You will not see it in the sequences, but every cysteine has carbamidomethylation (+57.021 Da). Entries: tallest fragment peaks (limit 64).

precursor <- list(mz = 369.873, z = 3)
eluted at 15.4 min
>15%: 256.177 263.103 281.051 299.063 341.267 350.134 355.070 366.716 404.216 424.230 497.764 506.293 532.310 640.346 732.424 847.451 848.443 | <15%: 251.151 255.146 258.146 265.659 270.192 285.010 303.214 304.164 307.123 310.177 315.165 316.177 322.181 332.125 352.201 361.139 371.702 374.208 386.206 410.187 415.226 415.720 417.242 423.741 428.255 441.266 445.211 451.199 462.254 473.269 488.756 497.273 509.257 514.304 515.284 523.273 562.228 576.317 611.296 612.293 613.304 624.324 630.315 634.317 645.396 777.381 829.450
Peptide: IFDSIKGEAK
Match probability: 99%
Lower-ranked matches: none close
Calculated monoisotopic mass: 1106.5972 Da
Share of listed intensity explained: 51%
From protein: Antifreeze protein (MXAN_5582, Q1D0V2)
Cleavage: one end was not made by the enzyme
Order taken from the database: G7-K10
Explained peaks:
497.764 y9^2
424.230 y8^2
732.424 y7
532.310 y5
366.716 y7^2
847.451 y8
404.216 y4
263.103 internal-FD
350.134 internal-FDS
488.756 y9-H2O^2
415.226 y8-H2O^2
332.125 internal-FDS-H2O
645.396 y6
415.720 y8-NH3^2
386.206 y4-H2O
315.165 internal-KGE
515.284 y5-NH3
829.450 y8-H2O
514.304 y5-H2O
445.211 b4-H2O
258.146 y5-NH3^2

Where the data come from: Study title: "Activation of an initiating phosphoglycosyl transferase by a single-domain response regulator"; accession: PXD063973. Species of origin: Myxococcus xanthus DK 1622. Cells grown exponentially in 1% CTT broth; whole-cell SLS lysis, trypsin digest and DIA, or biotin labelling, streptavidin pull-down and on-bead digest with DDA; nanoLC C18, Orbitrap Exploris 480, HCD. Proteolysis was carried out with trypsin. MS2 spectra: HCD, acquired on Orbitrap Exploris 480.